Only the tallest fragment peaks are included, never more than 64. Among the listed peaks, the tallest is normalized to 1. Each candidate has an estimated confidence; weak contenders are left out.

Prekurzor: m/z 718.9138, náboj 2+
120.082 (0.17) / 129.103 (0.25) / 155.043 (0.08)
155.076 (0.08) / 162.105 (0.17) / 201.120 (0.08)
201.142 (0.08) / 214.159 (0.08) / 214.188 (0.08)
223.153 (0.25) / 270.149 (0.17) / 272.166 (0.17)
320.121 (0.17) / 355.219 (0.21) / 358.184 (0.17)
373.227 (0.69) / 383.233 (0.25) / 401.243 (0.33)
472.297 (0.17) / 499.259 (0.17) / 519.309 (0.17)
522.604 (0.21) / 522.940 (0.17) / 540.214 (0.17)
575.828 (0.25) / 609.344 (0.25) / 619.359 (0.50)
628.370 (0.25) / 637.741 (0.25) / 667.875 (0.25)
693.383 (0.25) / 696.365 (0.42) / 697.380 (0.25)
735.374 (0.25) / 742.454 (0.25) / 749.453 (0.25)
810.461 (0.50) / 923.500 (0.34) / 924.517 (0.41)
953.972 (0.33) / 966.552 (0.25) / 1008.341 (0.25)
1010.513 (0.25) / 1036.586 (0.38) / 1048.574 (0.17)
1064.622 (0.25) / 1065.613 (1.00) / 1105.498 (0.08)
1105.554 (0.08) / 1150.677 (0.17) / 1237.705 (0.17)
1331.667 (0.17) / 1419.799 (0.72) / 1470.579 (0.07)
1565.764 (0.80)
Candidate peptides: {"LSSLLNLSHVPTR": 0.99}
Monoisotopic mass: 1435.8147 Da; Precursor mass error: -1.2 ppm; Explained intensity: 20%; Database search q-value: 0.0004; Stretches of unproven order: L1-S2, S3-L4, L7-S8, H9-V10, P11-R13
Explained peaks: b2 at 201.120 | b3-H2O at 270.149 | b4-H2O at 383.233 | b4 at 401.243 | y5 at 609.344 | b6 at 628.370 | b8-H2O at 810.461 | y8 at 923.500 | y9 at 1036.586 | b10 at 1064.622

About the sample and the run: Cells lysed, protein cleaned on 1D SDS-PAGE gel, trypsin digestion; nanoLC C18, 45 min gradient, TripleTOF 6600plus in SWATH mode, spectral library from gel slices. Recorded for this sample: organism: Schwanniomyces etchellsii; strain: CECT 11406; material: yeast cells. Protease for the digest: trypsin. The instrument was TripleTOF 6600+.